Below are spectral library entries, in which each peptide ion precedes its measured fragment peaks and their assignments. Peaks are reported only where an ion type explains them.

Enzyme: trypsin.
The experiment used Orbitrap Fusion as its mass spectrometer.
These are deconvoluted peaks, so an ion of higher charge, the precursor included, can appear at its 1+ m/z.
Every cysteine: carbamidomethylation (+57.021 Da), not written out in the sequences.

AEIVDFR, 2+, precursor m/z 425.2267
  649.3663 ... 41 [y5]
  536.2892 ... 11 [y4]
  437.2147 ... 22 [y3]
  322.1869 ... 100 [y2]
  201.0865 ... 37 [b2]
  175.1193 ... 52 [y1]
  173.0923 ... 46 [a2]
  120.0815 ... 30 [immonium F]
  102.0553 ... 19 [immonium E]
Est. probability: 99%

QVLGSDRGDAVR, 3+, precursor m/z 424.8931
  1045.5377 ... 100 [y10]
  932.4522 ... 92 [y9]
  517.2702 ... 6 [y5]
  438.2150 ... 6 [y8(2+)]
  418.8896 ... 15 [prec-H2O(3+)]
  345.2236 ... 20 [y3]
  337.1895 ... 11 [y6(2+)]
  210.1242 ... 14 [b2-H2O]
  200.1382 ... 29 [a2]
  175.1193 ... 49 [y1]
  158.0924 ... 6 [y1-NH3]
  112.0872 ... 7 [immonium R-NH3]
Est. probability: 99%

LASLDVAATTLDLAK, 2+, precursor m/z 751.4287
  1117.5981 ... 34 [y11]
  1002.5833 ... 27 [y10]
  903.5131 ... 90 [y9]
  832.4777 ... 43 [y8]
  761.4404 ... 34 [y7]
  446.2610 ... 14 [y4]
  387.1854 ... 14 [ASLD internal]
  331.2354 ... 16 [y3]
  316.1498 ... 70 [SLD internal]
  286.1396 ... 20 [DVA internal]
  272.1613 ... 79 [b3]
  254.1499 ... 55 [b3-H2O]
  201.1227 ... 46 [y2-NH3]
  185.1282 ... 100 [b2]
  157.1334 ... 48 [a2]
  147.1126 ... 36 [y1]
  130.0857 ... 31 [y1-NH3]
  129.1025 ... 36 [y1-H2O]
Est. probability: 99%

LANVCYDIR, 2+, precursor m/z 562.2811
  939.4342 ... 51 [y7]
  825.3947 ... 18 [y6]
  726.3234 ... 70 [y5]
  566.2961 ... 22 [y4]
  299.1726 ... 30 [b3]
  288.2034 ... 100 [y2]
  185.1284 ... 57 [b2]
  175.1191 ... 72 [y1]
  157.1328 ... 49 [a2]
  136.0759 ... 36 [immonium Y]
Est. probability: 99%